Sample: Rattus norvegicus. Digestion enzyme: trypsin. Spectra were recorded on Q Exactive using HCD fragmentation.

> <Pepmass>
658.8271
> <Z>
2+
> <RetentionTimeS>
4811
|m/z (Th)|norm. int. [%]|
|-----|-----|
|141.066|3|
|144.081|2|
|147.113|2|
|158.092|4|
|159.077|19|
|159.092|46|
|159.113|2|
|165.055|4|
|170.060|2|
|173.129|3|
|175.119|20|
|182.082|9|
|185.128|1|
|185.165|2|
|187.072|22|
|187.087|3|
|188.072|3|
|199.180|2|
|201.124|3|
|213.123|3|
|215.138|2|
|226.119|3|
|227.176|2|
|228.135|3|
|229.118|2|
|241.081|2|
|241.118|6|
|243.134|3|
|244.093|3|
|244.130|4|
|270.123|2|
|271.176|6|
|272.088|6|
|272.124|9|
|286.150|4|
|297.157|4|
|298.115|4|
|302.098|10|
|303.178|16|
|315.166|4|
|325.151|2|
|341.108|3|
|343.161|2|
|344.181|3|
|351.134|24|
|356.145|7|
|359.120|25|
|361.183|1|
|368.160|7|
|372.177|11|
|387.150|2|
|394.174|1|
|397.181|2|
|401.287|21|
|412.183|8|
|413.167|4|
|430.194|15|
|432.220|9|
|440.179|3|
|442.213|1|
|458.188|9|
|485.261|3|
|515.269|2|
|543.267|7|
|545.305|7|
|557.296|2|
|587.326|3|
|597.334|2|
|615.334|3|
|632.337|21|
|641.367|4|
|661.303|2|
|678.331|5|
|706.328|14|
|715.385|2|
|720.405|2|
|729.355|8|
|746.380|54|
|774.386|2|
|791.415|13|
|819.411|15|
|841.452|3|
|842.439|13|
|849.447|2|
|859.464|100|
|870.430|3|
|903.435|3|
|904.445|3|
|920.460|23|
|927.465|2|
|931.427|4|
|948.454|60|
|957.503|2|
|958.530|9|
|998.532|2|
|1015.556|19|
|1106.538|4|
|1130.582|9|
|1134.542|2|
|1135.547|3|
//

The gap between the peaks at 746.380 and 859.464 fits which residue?
Gap of 113.084 observed, consistent with residue mass 113.084 for leucine or isoleucine (L/I).

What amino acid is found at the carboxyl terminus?
Arginine, written R.

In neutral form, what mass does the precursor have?
1315.640 Da, which is the difference m/z − 1.00728 multiplied by 2.

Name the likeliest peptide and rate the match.
DADGVLNSLEQR
Conf.: 0.99

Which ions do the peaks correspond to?
175.119: y1 +R
303.178: y2 +Q
432.220: y3 +E
545.305: y4 +L
632.337: y5 +S
746.380: y6 +N
859.464: y7 +L
958.530: y8 +V
1015.556: y9 +G
1130.582: y10 +D
187.072: b2 +DA
302.098: b3 +D
359.120: b4 +G
458.188: b5 +V
158.092: y1-NH3
286.150: y2-NH3
729.355: y6-NH3
841.452: y7-H2O
842.439: y7-NH3
998.532: y9-NH3
341.108: b4-H2O
440.179: b5-H2O
159.077: a2
430.194: a5
173.129: int. SL-CO
201.124: int. SL
215.138: int. LE-CO
228.135: int. LN
243.134: int. LE
244.093: int. ADG
272.124: int. DGV
297.157: int. LNS-H2O
315.166: int. LNS
343.161: int. ADGV

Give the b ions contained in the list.
b2, b3, b4 and b5.

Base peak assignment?
The peak at m/z 859.464 is y7: the last 7 residues (LNSLEQR), charge 1+.

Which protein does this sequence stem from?
A-kinase anchoring protein 9 (Akap9, A0A0G2K548), residues 2999 to 3010 (other genes whose proteins hold it: 1).

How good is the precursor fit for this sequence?
With a calculated m/z of 658.8257, the error comes to +2.2 ppm.